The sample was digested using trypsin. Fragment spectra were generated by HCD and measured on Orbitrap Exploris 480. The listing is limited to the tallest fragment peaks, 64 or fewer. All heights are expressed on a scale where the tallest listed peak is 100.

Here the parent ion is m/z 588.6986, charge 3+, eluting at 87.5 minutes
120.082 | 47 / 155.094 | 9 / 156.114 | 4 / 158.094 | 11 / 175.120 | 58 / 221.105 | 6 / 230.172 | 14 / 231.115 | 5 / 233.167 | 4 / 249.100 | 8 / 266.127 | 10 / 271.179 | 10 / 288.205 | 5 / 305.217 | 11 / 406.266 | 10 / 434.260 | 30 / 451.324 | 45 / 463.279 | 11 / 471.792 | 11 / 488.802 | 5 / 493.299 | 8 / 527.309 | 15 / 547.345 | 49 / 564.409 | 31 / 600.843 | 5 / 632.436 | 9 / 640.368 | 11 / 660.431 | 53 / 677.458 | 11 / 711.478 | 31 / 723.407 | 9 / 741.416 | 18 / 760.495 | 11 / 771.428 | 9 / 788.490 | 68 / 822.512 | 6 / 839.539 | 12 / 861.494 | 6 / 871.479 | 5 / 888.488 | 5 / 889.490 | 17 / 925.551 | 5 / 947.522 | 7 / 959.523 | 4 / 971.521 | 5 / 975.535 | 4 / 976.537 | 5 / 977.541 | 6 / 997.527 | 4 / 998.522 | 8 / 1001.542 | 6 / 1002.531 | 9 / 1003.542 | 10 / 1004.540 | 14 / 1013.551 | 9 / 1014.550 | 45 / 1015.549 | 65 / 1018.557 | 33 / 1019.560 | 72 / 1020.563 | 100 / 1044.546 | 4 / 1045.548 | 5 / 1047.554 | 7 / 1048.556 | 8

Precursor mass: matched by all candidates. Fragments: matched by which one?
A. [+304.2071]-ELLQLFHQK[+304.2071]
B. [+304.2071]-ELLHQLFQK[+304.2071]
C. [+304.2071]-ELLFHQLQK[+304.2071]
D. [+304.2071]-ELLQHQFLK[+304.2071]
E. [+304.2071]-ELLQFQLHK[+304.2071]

D

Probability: 99%
Annotated peaks: y(1)+ (451.324), y(2)+ (564.409), y(3)+ (711.478), y(4)+ (839.539), y(5)++ (488.802), b(1)+ (434.260), b(2)+ (547.345), b(3)+ (660.431), b(4)+ (788.490), b(5)+ (925.551), b(5)++ (463.279), b(6)++ (527.309), b(7)++ (600.843), y(4)-NH3+ (822.512), a(1)+ (406.266), a(3)+ (632.436), a(4)+ (760.495), immonium F (120.082), intact tag (305.217)